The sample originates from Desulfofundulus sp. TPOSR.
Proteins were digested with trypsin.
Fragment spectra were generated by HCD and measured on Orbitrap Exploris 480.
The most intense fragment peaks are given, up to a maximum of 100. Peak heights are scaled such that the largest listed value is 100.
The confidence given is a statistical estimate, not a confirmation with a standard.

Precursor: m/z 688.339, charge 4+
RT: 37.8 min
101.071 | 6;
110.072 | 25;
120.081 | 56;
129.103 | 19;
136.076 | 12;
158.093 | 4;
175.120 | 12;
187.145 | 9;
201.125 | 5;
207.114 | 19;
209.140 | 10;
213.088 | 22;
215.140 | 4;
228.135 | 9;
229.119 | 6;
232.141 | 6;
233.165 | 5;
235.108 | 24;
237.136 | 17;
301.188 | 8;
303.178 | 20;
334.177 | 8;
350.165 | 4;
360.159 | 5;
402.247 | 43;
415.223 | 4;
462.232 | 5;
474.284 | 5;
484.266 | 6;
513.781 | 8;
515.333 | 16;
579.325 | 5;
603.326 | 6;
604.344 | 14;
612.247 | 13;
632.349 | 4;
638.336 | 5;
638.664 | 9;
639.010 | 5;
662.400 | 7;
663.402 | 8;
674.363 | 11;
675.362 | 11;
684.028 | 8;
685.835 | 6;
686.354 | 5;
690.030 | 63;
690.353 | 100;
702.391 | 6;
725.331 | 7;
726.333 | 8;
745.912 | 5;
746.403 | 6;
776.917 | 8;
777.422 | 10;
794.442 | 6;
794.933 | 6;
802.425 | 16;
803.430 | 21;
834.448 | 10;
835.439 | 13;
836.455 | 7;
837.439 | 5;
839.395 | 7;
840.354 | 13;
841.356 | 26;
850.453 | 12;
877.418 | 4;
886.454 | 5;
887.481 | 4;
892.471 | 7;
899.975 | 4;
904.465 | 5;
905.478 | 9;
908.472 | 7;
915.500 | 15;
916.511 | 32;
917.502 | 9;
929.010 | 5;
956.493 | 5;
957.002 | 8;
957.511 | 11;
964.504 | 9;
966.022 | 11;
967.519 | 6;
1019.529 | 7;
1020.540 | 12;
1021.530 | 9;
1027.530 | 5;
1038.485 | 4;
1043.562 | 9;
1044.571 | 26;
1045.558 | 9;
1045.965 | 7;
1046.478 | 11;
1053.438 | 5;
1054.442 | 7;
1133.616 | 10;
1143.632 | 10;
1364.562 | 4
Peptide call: HVMEDLDPDFYQKINAGDFIVAGR [0.99]
Elemental formula: C123H184N32O38S; Theoretical neutral mass: 2749.3170 Da; Explained intensity: 28%; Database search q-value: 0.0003; Protein: 3-isopropylmalate dehydratase small subunit (leuD, A0A1M6IT39); Stretches of unproven order: H1-V2, M3-D5, P8-I14
Identified fragments: 120.081: imm(F) | 402.247: y4 | 110.072: imm(H) | 303.178: y3 | 237.136: b2 | 515.333: y5 | 840.354: b7 | 612.247: b5 | 175.120: y1 | 136.076: imm(Y) | 209.140: a2 | 777.422: y7 | 834.448: y8 | 228.135: VAG internal | 905.478: y9 | 662.400: y6 | 1019.529: y10 | 725.331: b6 | 101.071: imm(Q) | 232.141: y2 | 360.159: VME internal | 158.093: y1-17 | 887.481: y9-18 | 350.165: b3-18
Apparently also in the isolation window: SFVQLQAEWIR, 2+, precursor 688.87. Ions: 235.108: b2 | 334.177: b3 | 462.232: b4 | 474.284: y3 | 603.326: y4 | 674.363: y5 | 802.425: y6 | 1043.562: y8